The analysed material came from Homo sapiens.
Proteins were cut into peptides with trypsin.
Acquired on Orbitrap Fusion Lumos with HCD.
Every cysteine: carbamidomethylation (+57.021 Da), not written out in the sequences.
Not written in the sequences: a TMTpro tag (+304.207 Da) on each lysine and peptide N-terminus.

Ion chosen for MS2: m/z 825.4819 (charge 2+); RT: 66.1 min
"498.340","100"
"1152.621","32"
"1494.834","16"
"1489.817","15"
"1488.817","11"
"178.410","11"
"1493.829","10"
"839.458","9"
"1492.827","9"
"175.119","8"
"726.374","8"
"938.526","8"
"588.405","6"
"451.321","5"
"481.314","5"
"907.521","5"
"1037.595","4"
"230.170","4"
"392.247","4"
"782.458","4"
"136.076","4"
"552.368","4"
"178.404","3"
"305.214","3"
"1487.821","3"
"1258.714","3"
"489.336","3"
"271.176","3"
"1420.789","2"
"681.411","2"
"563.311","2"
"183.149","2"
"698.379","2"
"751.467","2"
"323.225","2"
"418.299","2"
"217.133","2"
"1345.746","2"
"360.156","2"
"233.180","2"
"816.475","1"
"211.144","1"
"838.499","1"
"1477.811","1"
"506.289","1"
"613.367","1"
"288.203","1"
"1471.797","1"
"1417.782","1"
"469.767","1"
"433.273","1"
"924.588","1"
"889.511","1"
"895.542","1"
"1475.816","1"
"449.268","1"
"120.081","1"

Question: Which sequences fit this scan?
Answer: SGGGYIVVDPILR
Match confidence: secure

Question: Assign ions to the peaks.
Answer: 498.340 [y4+] | 1152.621 [b9+] | 839.458 [b6+] | 175.119 [y1+] | 726.374 [b5+] | 938.526 [b7+] | 481.314 [y4-NH3+] | 1037.595 [b8+] | 392.247 [b1+] | 136.076 [imm. Y] | 305.214 [cleaved tag] | 1258.714 [y12+] | 271.176 [y2-NH3+] | 563.311 [b4+] | 183.149 [internal PI-CO] | 698.379 [a5+] | 816.475 [precursor-H2O++] | 211.144 [internal PI] | 506.289 [b3+] | 613.367 [y5+] | 288.203 [y2+] | 924.588 [y8+] | 449.268 [b2+]